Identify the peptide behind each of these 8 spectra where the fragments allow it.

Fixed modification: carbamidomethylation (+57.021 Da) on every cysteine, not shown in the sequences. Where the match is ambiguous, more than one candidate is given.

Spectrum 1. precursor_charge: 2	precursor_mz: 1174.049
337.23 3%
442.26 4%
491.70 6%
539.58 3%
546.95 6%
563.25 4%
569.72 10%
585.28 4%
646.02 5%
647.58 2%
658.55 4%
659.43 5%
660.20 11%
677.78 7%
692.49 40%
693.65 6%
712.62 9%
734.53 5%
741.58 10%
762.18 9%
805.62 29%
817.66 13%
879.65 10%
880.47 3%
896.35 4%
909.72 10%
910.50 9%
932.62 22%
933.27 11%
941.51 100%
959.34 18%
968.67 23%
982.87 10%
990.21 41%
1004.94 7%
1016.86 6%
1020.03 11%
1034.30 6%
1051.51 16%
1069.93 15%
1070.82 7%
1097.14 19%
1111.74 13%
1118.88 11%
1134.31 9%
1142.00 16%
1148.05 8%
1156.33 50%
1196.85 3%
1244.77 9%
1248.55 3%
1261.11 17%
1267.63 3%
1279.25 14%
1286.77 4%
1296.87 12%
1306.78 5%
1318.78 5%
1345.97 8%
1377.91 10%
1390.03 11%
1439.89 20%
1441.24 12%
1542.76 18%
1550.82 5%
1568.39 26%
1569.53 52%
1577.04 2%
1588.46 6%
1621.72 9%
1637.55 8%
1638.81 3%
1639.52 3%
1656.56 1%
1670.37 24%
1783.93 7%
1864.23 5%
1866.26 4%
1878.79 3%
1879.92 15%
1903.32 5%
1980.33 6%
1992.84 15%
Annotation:
ion	m/z
y5	692.49
y5 M+1	693.65
y6	805.62
y7	968.67
b9	1051.51
y8	1069.93
y8 M+1	1070.82
y10	1296.87
y11	1439.89
b13	1542.76
y12-H2O	1550.82
b14-NH3	1638.81
b16-NH3	1879.92
Assignment: GFFDPNTEE[Methyl]NLTYLQLM[Oxidation]ER
Conf.: speculative, 35%
Next best: anything else - fair, 65%
Observed mass: 2346.083 Da

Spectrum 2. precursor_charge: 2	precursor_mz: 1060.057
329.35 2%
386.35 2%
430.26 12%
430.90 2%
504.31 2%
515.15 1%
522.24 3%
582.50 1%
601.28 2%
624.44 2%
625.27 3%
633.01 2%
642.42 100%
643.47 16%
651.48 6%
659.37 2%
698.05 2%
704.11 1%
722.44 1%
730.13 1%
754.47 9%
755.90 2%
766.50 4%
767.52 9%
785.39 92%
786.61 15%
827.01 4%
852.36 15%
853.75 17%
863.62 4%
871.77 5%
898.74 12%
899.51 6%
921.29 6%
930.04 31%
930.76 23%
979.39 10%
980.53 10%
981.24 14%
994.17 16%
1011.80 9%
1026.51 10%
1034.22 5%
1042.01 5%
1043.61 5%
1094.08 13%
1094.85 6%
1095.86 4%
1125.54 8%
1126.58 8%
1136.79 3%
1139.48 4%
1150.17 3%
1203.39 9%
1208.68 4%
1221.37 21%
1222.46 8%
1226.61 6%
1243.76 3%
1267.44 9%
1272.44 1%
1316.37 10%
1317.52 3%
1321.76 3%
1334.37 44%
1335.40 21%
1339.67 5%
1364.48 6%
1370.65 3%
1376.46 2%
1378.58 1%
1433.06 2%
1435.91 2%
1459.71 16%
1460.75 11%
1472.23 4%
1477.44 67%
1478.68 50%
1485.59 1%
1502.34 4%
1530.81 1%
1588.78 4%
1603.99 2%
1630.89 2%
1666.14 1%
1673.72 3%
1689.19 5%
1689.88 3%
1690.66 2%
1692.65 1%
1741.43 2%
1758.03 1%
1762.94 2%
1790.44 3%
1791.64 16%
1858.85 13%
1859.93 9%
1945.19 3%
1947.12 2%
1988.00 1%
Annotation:
ion	m/z
y4	430.26
y6-NH3	625.27
y6	642.42
y6 M+1	643.47
y7	785.39
y17(2+)	930.04
y11	1125.54
b11-H2O	1203.39
y12-H2O	1208.68
b11	1221.37
b11 M+1	1222.46
y12	1226.61
y13-H2O	1321.76
b12	1334.37
b12 M+1	1335.40
y13	1339.67
b13-H2O	1459.71
b13	1477.44
b15	1689.88
y17	1858.85
y17 M+1	1859.93
Assignment: FLEVQYLTGGLIE[Methyl]PDTPGR
Conf.: good, 90%
Monoisotopic mass: 2118.0997 Da | Share of listed intensity explained: 52% | Observed mass: 2118.099 Da | Order taken from the database: F1-L2, E3-Y6, G9-L11, P14-D15, T16-R19

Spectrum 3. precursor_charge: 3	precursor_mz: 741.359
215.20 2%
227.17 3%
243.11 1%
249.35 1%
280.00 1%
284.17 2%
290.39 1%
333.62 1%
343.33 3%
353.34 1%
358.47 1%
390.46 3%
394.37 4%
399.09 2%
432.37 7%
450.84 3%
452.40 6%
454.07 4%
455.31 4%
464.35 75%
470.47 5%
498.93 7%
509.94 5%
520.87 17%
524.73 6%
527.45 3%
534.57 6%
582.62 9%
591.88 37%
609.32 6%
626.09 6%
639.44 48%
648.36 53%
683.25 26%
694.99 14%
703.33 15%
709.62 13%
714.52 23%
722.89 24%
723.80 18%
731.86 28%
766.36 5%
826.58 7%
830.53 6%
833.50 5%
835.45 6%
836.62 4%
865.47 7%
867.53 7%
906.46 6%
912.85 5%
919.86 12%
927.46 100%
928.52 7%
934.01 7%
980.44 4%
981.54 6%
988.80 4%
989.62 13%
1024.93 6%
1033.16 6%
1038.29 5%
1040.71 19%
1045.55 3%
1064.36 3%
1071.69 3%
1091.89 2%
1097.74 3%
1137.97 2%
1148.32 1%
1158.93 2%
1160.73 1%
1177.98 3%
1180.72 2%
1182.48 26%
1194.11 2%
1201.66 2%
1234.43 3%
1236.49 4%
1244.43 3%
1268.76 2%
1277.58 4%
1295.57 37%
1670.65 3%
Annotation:
ion	m/z
b5 or y8(2+)	464.35
b10(2+)	470.47
b11(2+)	520.87
y11(2+)	591.88
b14-H2O(2+)	639.44
b14(2+)	648.36
b9	826.58
y18-H2O(2+) or y18-NH3(2+)	919.86
y8	927.46
y9-H2O	980.44
y9-NH3	981.54
b11	1040.71
y11	1182.48
b14-H2O	1277.58
b14	1295.57
Assignment: AHASPFSGALTPSAPP[Oxidation]GPE[Methyl]MNR
Conf.: tentative, 40%
Next best: AHASPFSGALTPSAPPGPE[Methyl]M[Oxidation]NR - tentative, 40%; anything else - speculative, 20%
The site of the modification is ambiguous.
Observed mass: 2221.055 Da

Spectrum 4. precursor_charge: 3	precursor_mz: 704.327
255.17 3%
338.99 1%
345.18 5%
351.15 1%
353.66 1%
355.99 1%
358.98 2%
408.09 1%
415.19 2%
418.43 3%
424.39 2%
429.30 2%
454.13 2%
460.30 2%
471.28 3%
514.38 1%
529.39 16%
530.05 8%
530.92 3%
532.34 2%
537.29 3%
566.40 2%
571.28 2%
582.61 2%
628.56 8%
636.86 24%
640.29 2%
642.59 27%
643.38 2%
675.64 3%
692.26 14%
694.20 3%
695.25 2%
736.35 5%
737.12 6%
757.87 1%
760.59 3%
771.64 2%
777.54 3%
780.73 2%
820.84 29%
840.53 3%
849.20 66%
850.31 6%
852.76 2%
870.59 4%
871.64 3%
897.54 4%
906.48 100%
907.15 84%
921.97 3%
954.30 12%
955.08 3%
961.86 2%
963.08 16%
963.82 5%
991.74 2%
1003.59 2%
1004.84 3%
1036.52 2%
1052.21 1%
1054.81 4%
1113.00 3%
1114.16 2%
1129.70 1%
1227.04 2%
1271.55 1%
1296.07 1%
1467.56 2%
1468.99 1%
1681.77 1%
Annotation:
ion	m/z
y3	345.18
y9(2+)	529.39
b7	640.29
y18(3+)	642.59
y12-H2O(2+) or y12-NH3(2+)	692.26
y6	694.20
y13(2+)	736.35
y15(2+)	820.84
y16(2+)	849.20
y17-H2O(2+)	897.54
y17(2+)	906.48
y18-H2O(2+) or y18-NH3(2+)	954.30
y18(2+)	963.08
Assignment: DALDGPAAEAE[Methyl]PEHSFDGLR
Conf.: fair, 80%
Next best: DALDGPAAE[Methyl]AEPEHSFDGLR - speculative, 10%; anything else - speculative, 10%
The site of the modification is ambiguous.
Observed mass: 2109.959 Da

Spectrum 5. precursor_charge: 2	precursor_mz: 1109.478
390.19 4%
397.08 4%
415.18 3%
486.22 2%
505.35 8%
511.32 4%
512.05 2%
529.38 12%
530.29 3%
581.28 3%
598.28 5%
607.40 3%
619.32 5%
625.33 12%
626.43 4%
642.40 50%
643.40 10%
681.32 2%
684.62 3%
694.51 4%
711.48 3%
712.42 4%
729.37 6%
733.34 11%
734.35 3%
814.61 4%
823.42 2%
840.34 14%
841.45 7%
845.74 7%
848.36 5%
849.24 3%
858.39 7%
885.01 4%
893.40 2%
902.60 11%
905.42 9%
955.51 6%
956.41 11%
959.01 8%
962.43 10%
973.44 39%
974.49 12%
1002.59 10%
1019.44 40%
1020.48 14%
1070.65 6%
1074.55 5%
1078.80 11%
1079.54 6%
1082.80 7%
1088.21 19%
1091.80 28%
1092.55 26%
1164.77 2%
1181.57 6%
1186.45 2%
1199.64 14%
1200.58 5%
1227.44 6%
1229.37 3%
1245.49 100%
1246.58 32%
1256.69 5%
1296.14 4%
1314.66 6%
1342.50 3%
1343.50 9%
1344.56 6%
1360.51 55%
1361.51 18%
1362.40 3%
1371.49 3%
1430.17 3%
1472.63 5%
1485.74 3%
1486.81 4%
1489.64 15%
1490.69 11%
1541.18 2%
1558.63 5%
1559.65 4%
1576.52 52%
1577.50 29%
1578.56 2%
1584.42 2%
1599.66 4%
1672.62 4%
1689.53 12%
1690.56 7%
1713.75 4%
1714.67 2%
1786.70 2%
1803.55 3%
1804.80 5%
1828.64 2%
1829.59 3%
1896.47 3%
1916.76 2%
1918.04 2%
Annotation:
ion	m/z
y3	390.19
b4	415.18
y4	505.35
b5-H2O	511.32
b5	529.38
b5 M+1	530.29
y5	619.32
b6-NH3	625.33
b6-NH3 M+1	626.43
b6	642.40
b6 M+1	643.40
b7-H2O	711.48
b7-NH3	712.42
b7	729.37
y6	733.34
y6 M+1	734.35
b8-H2O	840.34
y7	848.36
y7 M+1	849.24
b8	858.39
y17(2+)	902.60
y8	905.42
b9-H2O	955.51
b9-NH3	956.41
y18(2+)	959.01
y9	962.43
b9	973.44
b9 M+1	974.49
y19(2+)	1002.59
y10	1019.44
y10 M+1	1020.48
b10	1070.65
b11-H2O	1181.57
b11	1199.64
b11 M+1	1200.58
y12-H2O	1227.44
y12	1245.49
y12 M+1	1246.58
b12	1256.69
y13-H2O	1342.50
y13-NH3	1343.50
y13-NH3 M+1	1344.56
y13	1360.51
y13 M+1	1361.51
y14-NH3	1472.63
b15	1485.74
b15 M+1	1486.81
y14	1489.64
y14 M+1	1490.69
y15-H2O	1558.63
y15	1576.52
y15 M+1	1577.50
b16	1599.66
y16-NH3	1672.62
y16	1689.53
y16 M+1	1690.56
b17	1713.75
b17 M+1	1714.67
y17-NH3	1786.70
y18	1916.76
Assignment: [Delta:H(2)C(2)]-TSSLNLSEDPEGGGDNNDSQR
Conf.: fair, 75%
Next best: anything else - speculative, 25%
Observed mass: 2216.941 Da

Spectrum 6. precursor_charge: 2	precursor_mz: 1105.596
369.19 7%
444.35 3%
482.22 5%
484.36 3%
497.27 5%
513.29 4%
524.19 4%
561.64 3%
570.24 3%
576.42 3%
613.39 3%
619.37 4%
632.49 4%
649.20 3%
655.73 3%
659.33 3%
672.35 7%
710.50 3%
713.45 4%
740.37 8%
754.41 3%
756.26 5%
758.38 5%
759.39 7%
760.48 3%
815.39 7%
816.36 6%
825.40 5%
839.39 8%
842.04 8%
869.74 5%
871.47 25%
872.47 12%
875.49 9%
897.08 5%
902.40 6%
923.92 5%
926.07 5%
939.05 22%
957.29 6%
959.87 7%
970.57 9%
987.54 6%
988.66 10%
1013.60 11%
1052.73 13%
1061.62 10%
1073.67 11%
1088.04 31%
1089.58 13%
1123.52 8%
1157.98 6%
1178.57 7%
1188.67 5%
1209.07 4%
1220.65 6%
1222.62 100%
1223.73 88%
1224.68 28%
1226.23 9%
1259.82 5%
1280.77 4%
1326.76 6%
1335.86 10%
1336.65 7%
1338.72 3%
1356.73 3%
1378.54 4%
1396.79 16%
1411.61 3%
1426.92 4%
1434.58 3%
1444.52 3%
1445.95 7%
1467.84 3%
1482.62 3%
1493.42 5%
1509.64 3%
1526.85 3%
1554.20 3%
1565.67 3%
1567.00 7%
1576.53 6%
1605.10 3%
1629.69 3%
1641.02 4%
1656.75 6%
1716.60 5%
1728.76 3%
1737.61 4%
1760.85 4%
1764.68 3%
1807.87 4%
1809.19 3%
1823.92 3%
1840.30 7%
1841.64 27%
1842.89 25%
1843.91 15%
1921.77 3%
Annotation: none
Assignment: no reliable match
Observed mass: 2209.177 Da

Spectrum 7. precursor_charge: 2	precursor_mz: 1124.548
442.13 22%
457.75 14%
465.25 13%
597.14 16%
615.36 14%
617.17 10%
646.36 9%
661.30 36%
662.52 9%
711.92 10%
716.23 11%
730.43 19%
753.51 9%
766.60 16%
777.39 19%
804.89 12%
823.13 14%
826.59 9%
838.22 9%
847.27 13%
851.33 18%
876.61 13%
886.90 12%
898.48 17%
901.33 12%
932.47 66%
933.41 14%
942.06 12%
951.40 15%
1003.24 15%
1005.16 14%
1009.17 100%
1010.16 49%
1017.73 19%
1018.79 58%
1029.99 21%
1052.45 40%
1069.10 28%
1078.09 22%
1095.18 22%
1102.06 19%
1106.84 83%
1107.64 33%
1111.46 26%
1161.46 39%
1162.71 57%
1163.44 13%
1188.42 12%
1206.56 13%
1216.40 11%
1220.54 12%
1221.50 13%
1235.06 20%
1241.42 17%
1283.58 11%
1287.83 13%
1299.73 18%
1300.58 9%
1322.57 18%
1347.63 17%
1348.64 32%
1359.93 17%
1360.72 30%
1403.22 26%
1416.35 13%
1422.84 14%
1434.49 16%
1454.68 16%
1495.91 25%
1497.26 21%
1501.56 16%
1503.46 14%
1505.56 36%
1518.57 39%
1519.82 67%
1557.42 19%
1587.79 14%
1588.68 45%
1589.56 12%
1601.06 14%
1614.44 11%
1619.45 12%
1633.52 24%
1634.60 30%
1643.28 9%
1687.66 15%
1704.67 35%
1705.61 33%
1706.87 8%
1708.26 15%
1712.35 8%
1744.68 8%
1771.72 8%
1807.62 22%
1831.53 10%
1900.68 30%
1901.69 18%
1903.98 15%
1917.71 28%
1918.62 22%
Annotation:
ion	m/z
y4-NH3	442.13
b5-H2O	597.14
b5	615.36
y6	661.30
b6	730.43
b8	901.33
y9	932.47
y9 M+1	933.41
y11	1161.46
b11	1188.42
y13	1347.63
b14-H2O	1454.68
y15	1518.57
b15	1587.79
y16	1633.52
y16 M+1	1634.60
y17-NH3	1687.66
y17	1704.67
y17 M+1	1705.61
b17-H2O	1771.72
b18-NH3	1900.68
b18-NH3 M+1	1901.69
b18	1917.71
b18 M+1	1918.62
Assignment: VNW[Oxidation]KADGNSVTQGVDTTQPSK
Conf.: fair, 65%
Next best: anything else - speculative, 35%
Observed mass: 2247.081 Da

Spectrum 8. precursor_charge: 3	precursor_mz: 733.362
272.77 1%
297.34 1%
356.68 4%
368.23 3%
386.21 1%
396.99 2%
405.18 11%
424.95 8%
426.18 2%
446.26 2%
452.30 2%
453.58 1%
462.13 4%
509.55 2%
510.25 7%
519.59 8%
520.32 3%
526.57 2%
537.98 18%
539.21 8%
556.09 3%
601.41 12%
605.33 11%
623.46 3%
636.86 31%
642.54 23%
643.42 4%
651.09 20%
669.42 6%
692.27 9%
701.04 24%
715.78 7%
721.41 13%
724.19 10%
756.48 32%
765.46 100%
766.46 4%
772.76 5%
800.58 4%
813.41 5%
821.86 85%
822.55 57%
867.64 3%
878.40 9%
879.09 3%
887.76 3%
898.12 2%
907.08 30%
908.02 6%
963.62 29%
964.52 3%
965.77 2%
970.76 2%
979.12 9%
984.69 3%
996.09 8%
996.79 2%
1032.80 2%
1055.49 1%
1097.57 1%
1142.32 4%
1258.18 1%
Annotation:
ion	m/z
y6(2+)	356.68
b3-H2O	368.23
b3	386.21
y7(2+)	405.18
y9(2+)	519.59
y10(2+)	601.41
y16(3+)	605.33
y11(2+)	636.86
b6	669.42
y12-NH3(2+) or y12-H2O(2+)	692.27
y12(2+)	701.04
y13-H2O(2+)	756.48
y13(2+)	765.46
y14(2+)	821.86
y15(2+)	878.40
y16-H2O(2+)	898.12
y16(2+)	907.08
y17(2+)	963.62
Assignment: E[Methyl]ELGLIEQAYDNPHEALSR
Conf.: tentative, 45%
Next best: EE[Methyl]LGLIEQAYDNPHEALSR - tentative, 45%
The site of the modification is ambiguous.
Observed mass: 2197.064 Da

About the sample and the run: Material from Homo sapiens was analysed. Digestion was done with trypsin. Fragment m/z values are accurate only to about 0.5.